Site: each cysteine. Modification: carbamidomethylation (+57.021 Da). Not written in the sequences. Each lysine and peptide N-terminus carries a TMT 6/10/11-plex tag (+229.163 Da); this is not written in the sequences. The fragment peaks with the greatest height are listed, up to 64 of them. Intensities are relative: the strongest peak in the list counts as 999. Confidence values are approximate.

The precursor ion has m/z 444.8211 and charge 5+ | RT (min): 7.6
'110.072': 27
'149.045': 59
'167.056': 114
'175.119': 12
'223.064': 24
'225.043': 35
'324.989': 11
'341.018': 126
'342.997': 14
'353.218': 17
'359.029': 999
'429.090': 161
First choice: HLNSHM(+15.99)NALHQGM(+15.99)QANR
Confidence in the match: possible
Precursor neutral mass: 2219.069 Da
Fragment annotation: 110.072 = immonium H | 175.119 = y1+

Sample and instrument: Organism: Rattus norvegicus. The sample: material: adenohypophysis; multiplexed conditions: negative control and GnRH (gonadorelin) treated. The digest was prepared with trypsin. The spectra come from Q Exactive HF, and fragmentation was by HCD.